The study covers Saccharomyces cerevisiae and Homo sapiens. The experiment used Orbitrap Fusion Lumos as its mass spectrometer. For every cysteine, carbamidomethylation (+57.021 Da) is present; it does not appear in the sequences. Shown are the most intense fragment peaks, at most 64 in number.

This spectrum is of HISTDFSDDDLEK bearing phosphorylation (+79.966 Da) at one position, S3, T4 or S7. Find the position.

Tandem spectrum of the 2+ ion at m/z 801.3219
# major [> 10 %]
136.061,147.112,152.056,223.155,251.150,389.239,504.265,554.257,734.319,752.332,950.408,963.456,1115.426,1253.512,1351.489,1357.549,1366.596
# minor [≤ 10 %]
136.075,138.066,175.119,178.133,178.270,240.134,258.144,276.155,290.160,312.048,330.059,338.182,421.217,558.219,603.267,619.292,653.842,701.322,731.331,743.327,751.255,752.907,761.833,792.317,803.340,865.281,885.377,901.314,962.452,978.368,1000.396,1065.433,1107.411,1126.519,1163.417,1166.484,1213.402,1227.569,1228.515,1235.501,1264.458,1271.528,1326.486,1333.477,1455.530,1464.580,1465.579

Checked against b5 at 554.257, b6 at 701.322 and y9 at 1163.417: S7 fits, no fit for T4. The ions b3 at 338.182, b5 at 554.257 and y9 at 1163.417 fit S7 and not S3. The site of modification is S7; the peptide is HISTDFS(ph)DDDLEK.

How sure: 99%
Assigned peaks: 147.11: y1, 276.16: y2, 389.24: y3, 504.27: y4, 619.29: y5, 734.32: y6, 901.31: y7, 1163.42: y9, 1264.46: y10, 1351.49: y11, 1464.58: y12, 251.15: b2, 338.18: b3, 554.26: b5, 701.32: b6, 1213.40: b10, 1326.49: b11, 1455.53: b12, 258.14: y2-H2O, 803.34: y7-H3PO4, 950.41: y8-H3PO4, 1065.43: y9-H3PO4, 1166.48: y10-H3PO4, 1253.51: y11-H3PO4, 1333.48: y11-H2O, 1366.60: y12-H3PO4, 421.22: b4-H2O, 885.38: b8-H3PO4, 1000.40: b9-H3PO4, 1115.43: b10-H3PO4, 558.22: b10-H3PO4²⁺, 1228.52: b11-H3PO4, 1357.55: b12-H3PO4, 223.16: a2, 752.33: prec-H3PO4²⁺, 792.32: prec-H2O²⁺, 1465.58: y12 iso1